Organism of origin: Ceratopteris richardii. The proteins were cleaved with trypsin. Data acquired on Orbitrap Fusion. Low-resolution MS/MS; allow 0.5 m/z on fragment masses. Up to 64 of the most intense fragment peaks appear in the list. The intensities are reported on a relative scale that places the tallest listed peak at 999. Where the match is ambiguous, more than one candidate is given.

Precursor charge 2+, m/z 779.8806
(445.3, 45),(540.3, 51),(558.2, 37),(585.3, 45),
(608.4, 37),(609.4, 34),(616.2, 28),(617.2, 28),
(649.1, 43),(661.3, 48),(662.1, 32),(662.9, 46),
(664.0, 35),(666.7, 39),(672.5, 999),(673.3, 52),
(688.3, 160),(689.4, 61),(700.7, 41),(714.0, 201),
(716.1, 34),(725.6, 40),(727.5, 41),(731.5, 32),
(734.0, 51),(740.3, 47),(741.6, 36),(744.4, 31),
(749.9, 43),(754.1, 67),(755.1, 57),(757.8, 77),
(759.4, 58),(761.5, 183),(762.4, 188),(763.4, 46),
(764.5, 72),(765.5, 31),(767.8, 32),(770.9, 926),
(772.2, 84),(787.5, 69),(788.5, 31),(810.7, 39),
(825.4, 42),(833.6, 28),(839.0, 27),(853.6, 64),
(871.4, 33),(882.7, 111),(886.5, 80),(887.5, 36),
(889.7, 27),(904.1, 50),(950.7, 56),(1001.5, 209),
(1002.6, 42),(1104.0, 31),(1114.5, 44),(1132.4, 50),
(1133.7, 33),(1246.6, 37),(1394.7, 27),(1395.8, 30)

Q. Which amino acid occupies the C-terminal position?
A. Lysine [K].

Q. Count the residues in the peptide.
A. Number of residues: 15.

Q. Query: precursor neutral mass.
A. By the relation M = (m/z − 1.00728) × 2, M is 1557.747 Da.

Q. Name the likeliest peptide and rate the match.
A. GGTPNMDVVNENLAK
Confidence: confident

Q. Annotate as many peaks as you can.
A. {"y4": 445.3, "b6-H2O": 540.3, "b6": 558.2, "y12^2": 672.5, "y6": 688.3, "y6 13C": 689.4, "y13-H2O^2": 714.0, "prec-H2O^2": 770.9, "b8": 772.2, "y7": 787.5, "y7 13C": 788.5, "b9": 871.4, "y8": 886.5, "y8 13C": 887.5, "y9": 1001.5, "y9 13C": 1002.6, "y10": 1132.4, "y11": 1246.6, "b14-H2O": 1394.7}

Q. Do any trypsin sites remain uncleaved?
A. No.

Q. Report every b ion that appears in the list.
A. b6, b8 and b9.